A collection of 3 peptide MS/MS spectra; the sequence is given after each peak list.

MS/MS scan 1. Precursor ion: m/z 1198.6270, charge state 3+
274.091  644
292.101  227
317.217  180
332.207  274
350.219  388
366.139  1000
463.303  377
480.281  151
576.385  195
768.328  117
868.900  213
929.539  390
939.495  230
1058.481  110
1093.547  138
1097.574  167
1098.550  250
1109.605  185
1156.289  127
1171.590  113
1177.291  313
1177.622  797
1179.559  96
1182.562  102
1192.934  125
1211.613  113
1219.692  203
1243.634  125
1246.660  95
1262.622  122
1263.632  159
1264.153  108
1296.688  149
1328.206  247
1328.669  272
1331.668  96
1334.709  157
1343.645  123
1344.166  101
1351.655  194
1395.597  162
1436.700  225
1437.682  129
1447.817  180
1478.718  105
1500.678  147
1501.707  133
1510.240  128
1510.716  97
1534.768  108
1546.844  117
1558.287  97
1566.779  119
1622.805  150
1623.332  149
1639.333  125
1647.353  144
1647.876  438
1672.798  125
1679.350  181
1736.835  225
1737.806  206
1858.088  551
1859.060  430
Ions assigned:
1177.622  p-CH4SO 3+ isotope
1858.088  y16
929.539  y16 2+
350.219  b3
463.303  b4
1177.291  p-CH4SO 3+
332.207  b3-H2O
1328.206  y24 2+
939.495  b8
1736.835  b16
868.900  b16 2+
1219.692  y10
576.385  b5
1109.605  b10
1679.350  y30 2+
317.217  y3
1447.817  y12
1334.709  y11
480.281  y4
1622.805  y29 2+
1192.934  p-NH3 3+
1639.333  b29 2+
1179.559  b22-NH3 2+
1246.660  b11
Match: HVIILM(ox)TDGLHNM(ox)GGDPITVIDEIRDLLYIGK
Confidence: fairly high
Also possible: nothing close
Elemental formula: C159H261N41O49S2
Precursor mass error: -1.2 ppm
Cleavages seen: 13 of 31
Source protein: Complement factor B (CFB, P00751)
Position in protein: 382-413
Neutral mass: 3592.859 Da

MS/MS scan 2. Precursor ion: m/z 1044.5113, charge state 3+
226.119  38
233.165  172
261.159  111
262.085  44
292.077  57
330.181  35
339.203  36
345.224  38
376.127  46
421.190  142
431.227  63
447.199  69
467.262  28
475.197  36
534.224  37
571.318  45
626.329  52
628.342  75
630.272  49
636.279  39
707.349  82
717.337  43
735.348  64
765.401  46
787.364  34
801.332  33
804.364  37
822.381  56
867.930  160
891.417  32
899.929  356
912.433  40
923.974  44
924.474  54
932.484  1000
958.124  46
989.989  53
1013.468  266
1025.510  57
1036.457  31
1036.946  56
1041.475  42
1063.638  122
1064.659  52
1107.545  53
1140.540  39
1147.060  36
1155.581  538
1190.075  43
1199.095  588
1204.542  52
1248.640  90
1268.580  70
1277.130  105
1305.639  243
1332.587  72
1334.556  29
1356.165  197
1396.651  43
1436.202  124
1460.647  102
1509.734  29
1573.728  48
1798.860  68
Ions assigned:
932.484  y17 2+
1199.095  y22 2+
1155.581  y21 2+
1305.639  y25 2+
1356.165  y26 2+
233.165  a2
421.190  b3
1436.202  y27 2+
1063.638  y10
261.159  b2
1277.130  y24 2+
1248.640  y23 2+
707.349  a7
1268.580  b12
735.348  b7
1025.510  y19 2+
822.381  b8
924.474  y17-NH3 2+ isotope
989.989  y18 2+
376.127  int(NTC(cam))
262.085  int(C(cam)T)
923.974  y17-NH3 2+
717.337  b7-H2O
1190.075  y22-H2O 2+
636.279  b6
804.364  b8-H2O
1147.060  y21-NH3 2+
Match: FLC(cam)TGGVSPYADPNTC(cam)RGDSGGPLIVHKR
Confidence: fairly high
Also possible: nothing close
Elemental formula: C134H211N41O42S2
Precursor mass error: +1.4 ppm
Cleavages seen: 11 of 28
Source protein: Complement factor B (CFB, P00751)
Position in protein: 680-708
Neutral mass: 3130.512 Da
Apparently also in the isolation window: MC(cam)PQLQQYEM(ox)HGPEGLR, charge 2, m/z 1045.47; its peaks: b2 292.077, y3 345.224, y5 571.318, y6 628.342, b5 630.272, y7 765.401, y8 912.433, y9 1041.475, y10 1204.542, y15 1798.860

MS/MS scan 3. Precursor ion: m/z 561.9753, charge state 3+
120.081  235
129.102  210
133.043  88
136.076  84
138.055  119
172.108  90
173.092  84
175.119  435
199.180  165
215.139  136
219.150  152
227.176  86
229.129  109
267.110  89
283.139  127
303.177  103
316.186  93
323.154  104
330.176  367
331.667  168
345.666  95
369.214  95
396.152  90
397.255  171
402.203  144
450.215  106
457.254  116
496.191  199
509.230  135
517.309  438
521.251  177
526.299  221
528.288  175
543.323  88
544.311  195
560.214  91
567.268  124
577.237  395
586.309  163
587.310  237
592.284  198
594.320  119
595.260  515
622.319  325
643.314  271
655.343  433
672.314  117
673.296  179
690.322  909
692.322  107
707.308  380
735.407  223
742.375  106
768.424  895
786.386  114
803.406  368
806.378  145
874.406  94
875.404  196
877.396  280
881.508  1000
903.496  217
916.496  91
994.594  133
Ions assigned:
881.508  y7
690.322  b6
768.424  y6
655.343  y5
577.237  b5
803.406  b7
526.299  y4
129.102  y1-H2O
673.296  b6-NH3
397.255  y3
402.203  b7 2+
994.594  y8
672.314  b6-H2O
786.386  b7-NH3
345.666  b6 2+
560.214  b5-NH3
916.496  b8
396.152  int(EEH)
133.043  a1
Match: C(cam)KSSNLIILEEHLK
Confidence: high
Also possible: nothing close
Elemental formula: C73H126N20O23S
Precursor mass error: +0.9 ppm
Cleavages seen: 7 of 13
Source protein: Complement factor H (CFH, P08603)
Position in protein: 753-766
Neutral mass: 1682.904 Da
Apparently also in the isolation window: DWHGVPGQVDAAM(ox)AGR, charge 3, m/z 561.59; its peaks: y1 175.119, y3 303.177, y4 450.215, b4 496.191, y5 521.251, y6 592.284, b5 595.260, y7 707.308, y8 806.378, b8 877.396

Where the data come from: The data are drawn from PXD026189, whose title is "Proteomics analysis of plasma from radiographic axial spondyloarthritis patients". Sample source (organism): Homo sapiens. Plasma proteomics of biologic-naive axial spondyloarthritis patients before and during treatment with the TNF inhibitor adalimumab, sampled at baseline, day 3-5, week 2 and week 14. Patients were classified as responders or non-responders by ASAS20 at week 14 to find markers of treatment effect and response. Enzyme: trypsin. The instrument in this experiment was Q Exactive HF.